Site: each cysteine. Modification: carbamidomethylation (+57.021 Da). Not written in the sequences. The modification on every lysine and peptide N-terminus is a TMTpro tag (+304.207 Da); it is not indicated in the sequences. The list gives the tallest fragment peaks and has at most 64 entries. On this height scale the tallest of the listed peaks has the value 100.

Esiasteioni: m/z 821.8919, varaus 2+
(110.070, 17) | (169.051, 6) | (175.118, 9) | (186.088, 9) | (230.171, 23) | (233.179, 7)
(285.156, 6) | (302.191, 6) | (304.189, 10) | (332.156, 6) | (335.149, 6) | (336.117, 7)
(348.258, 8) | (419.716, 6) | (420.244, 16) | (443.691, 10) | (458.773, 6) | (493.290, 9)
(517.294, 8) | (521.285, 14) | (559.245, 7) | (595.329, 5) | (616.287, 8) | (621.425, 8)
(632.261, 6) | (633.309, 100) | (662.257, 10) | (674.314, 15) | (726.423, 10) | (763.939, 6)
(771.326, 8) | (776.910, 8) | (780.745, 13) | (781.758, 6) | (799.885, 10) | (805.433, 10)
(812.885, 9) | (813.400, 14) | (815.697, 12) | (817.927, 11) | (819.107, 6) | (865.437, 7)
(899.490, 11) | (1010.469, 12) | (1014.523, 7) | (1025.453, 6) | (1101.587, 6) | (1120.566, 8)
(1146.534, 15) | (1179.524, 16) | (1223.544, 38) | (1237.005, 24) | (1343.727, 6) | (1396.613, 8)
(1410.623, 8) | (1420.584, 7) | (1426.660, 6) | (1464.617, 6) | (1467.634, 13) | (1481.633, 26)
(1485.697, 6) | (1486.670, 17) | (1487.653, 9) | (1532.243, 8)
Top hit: DTPGYGDAINCR
Posterior probability: 99%
Other contenders: none in contention
PTMs: only the fixed ones
Molecular formula: C62[13C]7H108N18[15N]2O24S
Precursor error: -3.0 ppm
Matched intensity: 32%
Bonds covered: 6 of 11
Protein's organism: Homo sapiens
Cleavage: one end was not made by the enzyme
Assigned peaks:
* 175.118 = y(1)
* 335.149 = y(2)
* 336.117 = internal YGD
* 420.244 = b(1)
* 493.290 = a(2)
* 521.285 = b(2)
* 616.287 = y(5)-NH3
* 633.309 = y(5)
* 812.885 = precursor-H2O^2
* 1010.469 = b(7)
* 1025.453 = y(9)
* 1223.544 = y(11)

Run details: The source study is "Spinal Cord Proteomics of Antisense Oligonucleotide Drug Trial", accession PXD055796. This one is from Homo sapiens. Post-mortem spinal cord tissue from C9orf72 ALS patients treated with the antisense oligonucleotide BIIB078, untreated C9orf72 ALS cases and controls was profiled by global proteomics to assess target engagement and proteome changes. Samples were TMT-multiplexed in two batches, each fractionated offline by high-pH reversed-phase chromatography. Recorded for this sample: run type: fraction series; material: spinal cord tissue; extract: high-pH reversed-phase peptide fraction; fraction: 43. Digested with trypsin. Instrument used: Orbitrap Astral. Fragmentation used: HCD.